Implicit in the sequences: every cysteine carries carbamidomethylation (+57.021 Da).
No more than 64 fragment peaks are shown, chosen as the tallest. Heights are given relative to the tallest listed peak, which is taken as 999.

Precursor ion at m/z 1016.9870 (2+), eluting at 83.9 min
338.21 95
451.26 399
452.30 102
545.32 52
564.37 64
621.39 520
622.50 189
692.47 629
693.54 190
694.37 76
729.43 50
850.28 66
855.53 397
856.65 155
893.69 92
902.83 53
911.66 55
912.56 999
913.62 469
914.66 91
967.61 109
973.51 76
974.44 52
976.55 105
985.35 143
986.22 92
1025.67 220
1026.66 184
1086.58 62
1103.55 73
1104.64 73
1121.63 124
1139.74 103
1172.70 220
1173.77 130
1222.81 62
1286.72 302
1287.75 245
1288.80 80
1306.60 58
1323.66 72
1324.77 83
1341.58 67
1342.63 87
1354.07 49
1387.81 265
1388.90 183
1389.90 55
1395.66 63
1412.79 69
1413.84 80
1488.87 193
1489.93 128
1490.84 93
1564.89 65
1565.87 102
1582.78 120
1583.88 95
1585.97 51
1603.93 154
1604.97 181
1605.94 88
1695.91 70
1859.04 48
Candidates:
  NDSLDTTNM(ox)LGYAGILYR - 99%
Modified residues: oxidation on M9
Chemical formula: C87H137N23O31S
Precursor error: +1.1 ppm
Share of listed intensity explained: 78%
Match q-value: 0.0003
Species: Mesomycoplasma hyopneumoniae
Peak annotations:
338.21 95 y2
451.26 399 y3
452.30 102 y3+i
545.32 52 b5
564.37 64 y4
621.39 520 y5
622.50 189 y5+i
692.47 629 y6
693.54 190 y6+i
694.37 76 ?
729.43 50 b7-H2O
850.28 66 ?
855.53 397 y7
856.65 155 y7+i
893.69 92 y16-H2O^2
902.83 53 ?
911.66 55 ?
912.56 999 y8
913.62 469 y8+i
914.66 91 ?
967.61 109 ?
973.51 76 ?
974.44 52 ?
976.55 105 ?
985.35 143 ?
986.22 92 ?
1025.67 220 y9
1026.66 184 ?
1086.58 62 ?
1103.55 73 b10-H2O
1104.64 73 ?
1121.63 124 b10
1139.74 103 ?
1172.70 220 y10
1173.77 130 y10+i
1222.81 62 ?
1286.72 302 y11
1287.75 245 y11+i
1288.80 80 ?
1306.60 58 ?
1323.66 72 b12-H2O
1324.77 83 ?
1341.58 67 b12
1342.63 87 ?
1354.07 49 ?
1387.81 265 y12
1388.90 183 y12+i
1389.90 55 ?
1395.66 63 b13-NH3
1412.79 69 b13
1413.84 80 ?
1488.87 193 y13
1489.93 128 y13+i
1490.84 93 ?
1564.89 65 b15-H2O
1565.87 102 ?
1582.78 120 b15
1583.88 95 b15+i
1585.97 51 y14-H2O
1603.93 154 y14
1604.97 181 y14+i
1605.94 88 ?
1695.91 70 b16
1859.04 48 b17

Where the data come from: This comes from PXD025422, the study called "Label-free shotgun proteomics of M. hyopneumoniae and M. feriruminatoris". The study covers Mesomycoplasma hyopneumoniae 232 and Mycoplasma feriruminatoris. The sample: strain: 232; material: cells; medium: Hayflick medium without glucose with 0.5% sodium pyruvate; time: 48 h growth. Peptides were generated by digestion with trypsin. Precursors were fragmented using CID; instrument: LTQ Orbitrap Velos. Fragment masses are of low resolution, good to about 0.5 m/z.